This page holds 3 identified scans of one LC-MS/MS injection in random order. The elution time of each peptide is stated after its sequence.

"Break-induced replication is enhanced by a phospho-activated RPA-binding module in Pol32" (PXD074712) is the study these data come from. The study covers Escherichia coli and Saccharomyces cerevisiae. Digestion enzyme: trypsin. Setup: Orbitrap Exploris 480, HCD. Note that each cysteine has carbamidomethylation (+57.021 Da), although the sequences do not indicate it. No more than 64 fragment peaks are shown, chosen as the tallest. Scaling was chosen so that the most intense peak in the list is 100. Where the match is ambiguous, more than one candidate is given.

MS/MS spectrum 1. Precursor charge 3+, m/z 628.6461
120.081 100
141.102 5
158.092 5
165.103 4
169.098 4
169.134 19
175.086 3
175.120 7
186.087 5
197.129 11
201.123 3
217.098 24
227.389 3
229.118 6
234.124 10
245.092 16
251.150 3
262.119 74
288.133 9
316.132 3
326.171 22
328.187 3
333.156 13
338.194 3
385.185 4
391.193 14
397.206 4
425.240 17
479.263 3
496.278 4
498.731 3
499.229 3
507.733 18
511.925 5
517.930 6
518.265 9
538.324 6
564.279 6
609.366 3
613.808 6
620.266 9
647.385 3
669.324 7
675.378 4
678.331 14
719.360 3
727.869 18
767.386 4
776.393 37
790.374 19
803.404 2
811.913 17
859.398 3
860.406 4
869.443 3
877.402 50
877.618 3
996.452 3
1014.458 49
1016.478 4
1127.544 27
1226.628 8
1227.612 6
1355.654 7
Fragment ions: imm. F 120.081, internal AP-CO 141.102, y1-NH3 158.092, internal AP 169.098, internal PV-CO 169.134, y1 175.120, internal NA 186.087, internal PV 197.129, internal VE-CO 201.123, internal VE 229.118, a2 234.124, b2-NH3 245.092, internal LH 251.150, b2 262.119, b3-NH3 316.132, internal PVE 326.171, internal VEV 328.187, b3 333.156, y3 391.193, internal APVE 397.206, internal PVEV 425.240, internal EVLH 479.263, y9-H2O++ 498.731, y9-NH3++ 499.229, y9++ 507.733, y14+++ 517.930, y14+++ iso1 518.265, internal PVEVL 538.324, y10++ 564.279, y11++ 613.808, y5 620.266, y12-H2O++ 669.324, internal PVEVLH 675.378, y12++ 678.331, y13-NH3++ 719.360, y13++ 727.869, y14-H2O++ 767.386, y14++ 776.393, y7 790.374, y15-NH3++ 803.404, y15++ 811.913, y8-H2O 859.398, y16-NH3++ 860.406, y8 877.402, y9-H2O 996.452, y9 1014.458, y10 1127.544, y11 1226.628, y12 1355.654
Sequences that fit:
- FNAPVEVLHSGLNDSER, 0.99
Eluted at 34.5 min

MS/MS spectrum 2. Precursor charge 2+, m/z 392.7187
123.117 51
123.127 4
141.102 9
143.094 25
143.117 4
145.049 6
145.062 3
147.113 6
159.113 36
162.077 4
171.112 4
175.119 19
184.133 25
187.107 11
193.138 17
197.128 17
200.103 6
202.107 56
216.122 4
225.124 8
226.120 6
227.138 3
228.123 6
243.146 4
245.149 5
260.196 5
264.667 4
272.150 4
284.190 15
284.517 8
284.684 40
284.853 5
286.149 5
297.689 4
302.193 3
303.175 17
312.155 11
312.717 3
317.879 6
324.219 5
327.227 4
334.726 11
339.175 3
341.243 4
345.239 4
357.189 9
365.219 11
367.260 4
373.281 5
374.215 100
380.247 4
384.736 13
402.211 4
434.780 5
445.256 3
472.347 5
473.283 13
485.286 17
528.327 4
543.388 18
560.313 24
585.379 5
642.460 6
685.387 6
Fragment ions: y1 175.119, a2 197.128, b2 225.124, y5-NH3++ 272.150, y2-NH3 286.149, y2 303.175, b3 312.155, y3-NH3 357.189, y3 374.215, y4 473.283, y5 560.313
Sequences that fit:
- [-17.0265]-QLSVAQR, 0.99
Eluted at 28.4 min

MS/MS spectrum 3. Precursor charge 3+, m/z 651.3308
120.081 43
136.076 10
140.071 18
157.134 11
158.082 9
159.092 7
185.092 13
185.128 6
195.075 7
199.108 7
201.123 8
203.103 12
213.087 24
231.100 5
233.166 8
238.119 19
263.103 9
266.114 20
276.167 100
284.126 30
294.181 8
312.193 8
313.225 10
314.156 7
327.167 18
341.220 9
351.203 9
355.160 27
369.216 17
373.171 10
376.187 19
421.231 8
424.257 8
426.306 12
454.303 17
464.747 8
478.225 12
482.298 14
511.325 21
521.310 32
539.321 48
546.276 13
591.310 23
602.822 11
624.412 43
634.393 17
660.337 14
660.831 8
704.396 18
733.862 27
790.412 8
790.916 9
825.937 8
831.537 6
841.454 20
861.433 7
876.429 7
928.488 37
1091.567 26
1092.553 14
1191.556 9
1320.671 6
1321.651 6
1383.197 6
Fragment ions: imm. F 120.081, imm. Y 136.076, internal AI-CO 157.134, internal AI 185.128, internal LS 201.123, a2 203.103, b2-H2O 213.087, b2 231.100, internal FD 263.103, y2 276.167, b3-H2O 284.126, b4-H2O 355.160, b4 373.171, internal IFD 376.187, y7++ 421.231, y8++ 464.747, y4 478.225, y9++ 546.276, y5 591.310, y10++ 602.822, y11++ 660.337, y6 704.396, y12++ 733.862, y13++ 790.412, y13++ iso1 790.916, y14++ 825.937, y7 841.454, b8 861.433, y8 928.488, y9 1091.567
Sequences that fit:
- ETAAIFDLYSHLLSDTR, 0.99
Eluted at 61.3 min